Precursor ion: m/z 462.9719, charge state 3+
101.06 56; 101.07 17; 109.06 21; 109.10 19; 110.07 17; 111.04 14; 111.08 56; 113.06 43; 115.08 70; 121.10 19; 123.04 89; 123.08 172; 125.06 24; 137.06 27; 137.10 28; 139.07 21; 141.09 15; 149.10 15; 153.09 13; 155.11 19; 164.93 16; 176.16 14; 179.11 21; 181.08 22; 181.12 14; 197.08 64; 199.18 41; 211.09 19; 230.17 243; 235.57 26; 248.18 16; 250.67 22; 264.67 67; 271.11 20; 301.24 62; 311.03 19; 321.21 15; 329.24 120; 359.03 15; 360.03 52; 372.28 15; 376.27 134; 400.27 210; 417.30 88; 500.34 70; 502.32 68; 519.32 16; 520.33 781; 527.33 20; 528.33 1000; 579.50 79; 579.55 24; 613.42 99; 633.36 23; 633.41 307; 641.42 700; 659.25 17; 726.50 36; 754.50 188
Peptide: [TMT6plex]-VAQLLIGSK[TMT6plex] (confidence 99%)
Mods: a TMT 6/10/11-plex tag on the N-terminus and a TMT 6/10/11-plex tag on K9; Chemical formula: C58[13C]8H117N13[15N]2O16; Theoretical neutral mass: 1385.9012 Da; Precursor error: -5.3 ppm; Bond coverage: 7 of 8; Protein: Gasdermin-D (Gsdmd, Q9D8T2); Protein positions: 219-227; Precursor neutral mass: 1385.894 Da; Order not fixed by the main ion series: G7-S8
Ions assigned: 101.07 [Q immonium] | 230.17 [tag ion] | 301.24 [a1] | 329.24 [b1] | 372.28 [a2] | 376.27 [y1] | 400.27 [b2] | 500.34 [a3] | 502.32 [y3-H2O] | 520.33 [y3] | 528.33 [b3] | 613.42 [a4] | 633.41 [y4] | 641.42 [b4] | 726.50 [a5] | 754.50 [b5]

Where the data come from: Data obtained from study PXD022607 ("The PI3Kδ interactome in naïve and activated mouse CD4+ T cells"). Taxon: Mus musculus. Conditions of this sample: material: CD4+ T cell blasts; extract: streptavidin affinity purification; mixed: p110δ-AviTag vs control pull-down, unstimulated vs TCR-stimulated. The protein sample was treated with trypsin for digestion. The peptide ions were fragmented by HCD; the mass spectrometer was Q Exactive Plus.